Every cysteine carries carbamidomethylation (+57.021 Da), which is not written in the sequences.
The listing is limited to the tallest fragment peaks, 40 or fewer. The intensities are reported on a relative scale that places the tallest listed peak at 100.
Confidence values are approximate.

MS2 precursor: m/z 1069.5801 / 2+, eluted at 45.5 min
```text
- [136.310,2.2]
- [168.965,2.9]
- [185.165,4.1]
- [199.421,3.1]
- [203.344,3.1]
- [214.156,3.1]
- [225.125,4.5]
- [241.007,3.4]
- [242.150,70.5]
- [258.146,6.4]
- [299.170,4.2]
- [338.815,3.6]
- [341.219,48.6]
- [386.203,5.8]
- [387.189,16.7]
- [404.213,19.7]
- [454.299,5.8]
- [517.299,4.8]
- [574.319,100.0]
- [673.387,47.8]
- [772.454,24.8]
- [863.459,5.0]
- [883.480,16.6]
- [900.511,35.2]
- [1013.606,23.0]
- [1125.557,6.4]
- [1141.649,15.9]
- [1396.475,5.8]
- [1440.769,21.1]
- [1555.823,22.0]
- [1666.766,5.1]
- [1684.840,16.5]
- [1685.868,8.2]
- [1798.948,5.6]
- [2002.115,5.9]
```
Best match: LQVLEDGNQQIQVVGLQEK, 0.99
Modifications: none
Formula: C92H156N26O32
Calculated monoisotopic mass: 2137.1379 Da
Precursor error: +3.6 ppm
Share of listed intensity explained: 90%
Organism: Homo sapiens
Observed mass: 2137.146 Da
Peak assignments:
ion	m/z
y3	404.213
y4	517.299
y5	574.319
y6	673.387
y7	772.454
y8	900.511
y9	1013.606
y10	1141.649
y13	1440.769
y14	1555.823
y15	1684.840
b2	242.150
b3	341.219
b4	454.299
b10	1125.557
y2-H2O	258.146
y3-H2O	386.203
y3-NH3	387.189
y8-NH3	883.480
b2-NH3	225.125
a2	214.156
GLQ internal	299.170

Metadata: Sampled organism(s): Homo sapiens. Cleaved with trypsin. Fragmentation was done with HCD.